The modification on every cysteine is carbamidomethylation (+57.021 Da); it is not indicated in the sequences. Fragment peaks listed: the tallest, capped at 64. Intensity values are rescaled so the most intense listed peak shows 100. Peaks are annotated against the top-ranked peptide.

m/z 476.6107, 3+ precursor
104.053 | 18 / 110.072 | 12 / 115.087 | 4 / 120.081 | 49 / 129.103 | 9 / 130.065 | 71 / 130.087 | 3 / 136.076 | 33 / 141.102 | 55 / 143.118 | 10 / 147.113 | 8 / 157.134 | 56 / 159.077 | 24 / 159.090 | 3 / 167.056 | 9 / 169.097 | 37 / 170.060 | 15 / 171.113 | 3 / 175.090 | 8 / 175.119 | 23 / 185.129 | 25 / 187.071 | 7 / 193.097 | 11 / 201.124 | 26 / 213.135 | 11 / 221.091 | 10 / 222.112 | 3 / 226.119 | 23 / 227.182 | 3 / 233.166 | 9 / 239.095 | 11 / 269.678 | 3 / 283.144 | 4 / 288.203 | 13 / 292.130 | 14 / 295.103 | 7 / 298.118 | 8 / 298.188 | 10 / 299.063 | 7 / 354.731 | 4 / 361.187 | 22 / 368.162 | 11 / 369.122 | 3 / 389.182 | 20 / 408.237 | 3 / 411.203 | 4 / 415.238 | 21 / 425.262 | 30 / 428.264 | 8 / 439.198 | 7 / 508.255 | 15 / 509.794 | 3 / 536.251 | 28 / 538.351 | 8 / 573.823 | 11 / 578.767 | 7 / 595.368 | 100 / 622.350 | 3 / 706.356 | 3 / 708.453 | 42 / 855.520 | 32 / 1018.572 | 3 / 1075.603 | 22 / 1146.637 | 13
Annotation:
* 175.119 = y1
* 288.203 = y2
* 425.262 = y3
* 213.135 = y3²⁺
* 538.351 = y4
* 269.678 = y4²⁺
* 595.368 = y5
* 298.188 = y5²⁺
* 708.453 = y6
* 354.731 = y6²⁺
* 855.520 = y7
* 428.264 = y7²⁺
* 509.794 = y8²⁺
* 1075.603 = y9
* 1146.637 = y10
* 573.823 = y10²⁺
* 622.350 = y11²⁺
* 415.238 = y11³⁺
* 185.129 = b2
* 408.237 = y3-NH3
* 157.134 = a2
* 141.102 = internal AP-CO
* 143.118 = internal IG-CO
* 169.097 = internal AP
* 171.113 = internal IG
* 193.097 = internal GY-CO
* 221.091 = internal GY
* 226.119 = internal PAG
* 292.130 = internal AGY
* 368.162 = internal GYF
* 389.182 = internal PAGY
* 439.198 = internal AGYF
* 536.251 = internal PAGYF
* 110.072 = immonium H
* 120.081 = immonium F
* 136.076 = immonium Y
Assignment: LAPAGYFIGLHIR (prob. 99%)
Mods: none
Molecular formula: C69H106N18O15
Error: +1.2 ppm
Matched intensity: 71%
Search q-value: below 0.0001
Source protein: Transcriptional regulator, LuxR family (Pden_0786, A1B054)

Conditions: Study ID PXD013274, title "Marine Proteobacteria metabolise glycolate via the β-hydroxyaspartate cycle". The biological source of the sample is Paracoccus denitrificans PD1222. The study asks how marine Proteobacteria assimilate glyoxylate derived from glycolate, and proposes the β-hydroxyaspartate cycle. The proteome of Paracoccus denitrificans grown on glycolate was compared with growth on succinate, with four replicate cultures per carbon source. The digest was prepared with trypsin. Measured on Q Exactive.